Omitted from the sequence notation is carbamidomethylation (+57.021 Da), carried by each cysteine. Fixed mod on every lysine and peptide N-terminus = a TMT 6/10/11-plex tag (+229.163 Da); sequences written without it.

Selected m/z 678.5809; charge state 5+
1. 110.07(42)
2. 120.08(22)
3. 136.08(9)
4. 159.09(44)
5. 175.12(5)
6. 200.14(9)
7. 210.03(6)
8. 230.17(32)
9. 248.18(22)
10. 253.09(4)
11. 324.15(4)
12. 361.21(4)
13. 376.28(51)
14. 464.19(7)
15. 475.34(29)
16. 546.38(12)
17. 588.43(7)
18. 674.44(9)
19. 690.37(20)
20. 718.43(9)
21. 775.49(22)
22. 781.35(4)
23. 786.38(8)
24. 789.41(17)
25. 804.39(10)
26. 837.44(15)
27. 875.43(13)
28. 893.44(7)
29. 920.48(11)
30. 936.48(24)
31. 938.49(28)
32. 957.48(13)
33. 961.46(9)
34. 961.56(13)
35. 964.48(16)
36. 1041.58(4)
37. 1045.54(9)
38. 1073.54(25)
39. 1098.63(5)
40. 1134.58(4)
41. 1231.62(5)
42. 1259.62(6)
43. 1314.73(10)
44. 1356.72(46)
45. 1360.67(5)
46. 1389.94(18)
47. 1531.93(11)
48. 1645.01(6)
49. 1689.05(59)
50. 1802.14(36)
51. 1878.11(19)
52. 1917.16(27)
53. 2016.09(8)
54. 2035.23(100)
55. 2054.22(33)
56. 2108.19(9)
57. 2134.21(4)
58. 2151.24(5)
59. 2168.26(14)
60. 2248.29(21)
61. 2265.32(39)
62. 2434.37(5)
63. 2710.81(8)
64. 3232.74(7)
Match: MISEFTWPNHDLPSDKEAVKK (confidence 0.98)
Chemical formula: C143[13C]16H250N32[15N]4O42S
Theoretical neutral mass: 3387.8672 Da
Backbone bonds with an ion: 12 of 20
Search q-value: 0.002
Organism: Homo sapiens
Precursor neutral mass: 3387.868 Da
Residues whose order the peaks leave open: I2-E4, P13-D15, K16-K20
Marked peaks:
1. 110.07(42) "H immonium"
2. 120.08(22) "F immonium"
3. 136.08(9) "n/a"
4. 159.09(44) "W immonium"
5. 175.12(5) "n/a"
6. 200.14(9) "n/a"
7. 210.03(6) "n/a"
8. 230.17(32) "whole tag"
9. 248.18(22) "n/a"
10. 253.09(4) "HD internal"
11. 324.15(4) "n/a"
12. 361.21(4) "b1"
13. 376.28(51) "y1"
14. 464.19(7) "PNHD internal"
15. 475.34(29) "n/a"
16. 546.38(12) "n/a"
17. 588.43(7) "n/a"
18. 674.44(9) "n/a"
19. 690.37(20) "b4"
20. 718.43(9) "n/a"
21. 775.49(22) "n/a"
22. 781.35(4) "n/a"
23. 786.38(8) "n/a"
24. 789.41(17) "n/a"
25. 804.39(10) "n/a"
26. 837.44(15) "b5"
27. 875.43(13) "n/a"
28. 893.44(7) "n/a"
29. 920.48(11) "b6-H2O"
30. 936.48(24) "n/a"
31. 938.49(28) "b6"
32. 957.48(13) "n/a"
33. 961.46(9) "n/a"
34. 961.56(13) "n/a"
35. 964.48(16) "n/a"
36. 1041.58(4) "n/a"
37. 1045.54(9) "n/a"
38. 1073.54(25) "n/a"
39. 1098.63(5) "n/a"
40. 1134.58(4) "n/a"
41. 1231.62(5) "n/a"
42. 1259.62(6) "n/a"
43. 1314.73(10) "n/a"
44. 1356.72(46) "n/a"
45. 1360.67(5) "n/a"
46. 1389.94(18) "y6"
47. 1531.93(11) "n/a"
48. 1645.01(6) "n/a"
49. 1689.05(59) "y9"
50. 1802.14(36) "y10"
51. 1878.11(19) "n/a"
52. 1917.16(27) "y11"
53. 2016.09(8) "n/a"
54. 2035.23(100) "n/a"
55. 2054.22(33) "y12"
56. 2108.19(9) "n/a"
57. 2134.21(4) "n/a"
58. 2151.24(5) "y13-NH3"
59. 2168.26(14) "y13"
60. 2248.29(21) "y14-NH3"
61. 2265.32(39) "y14"
62. 2434.37(5) "y15-NH3"
63. 2710.81(8) "n/a"
64. 3232.74(7) "n/a"

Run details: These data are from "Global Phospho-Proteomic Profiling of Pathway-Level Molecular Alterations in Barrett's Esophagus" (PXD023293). Organism: Homo sapiens. Cleaved with trypsin. Measured on Q Exactive HF-X. Processing: isotope clusters collapsed and converted to charge 1; other peaks left as measured.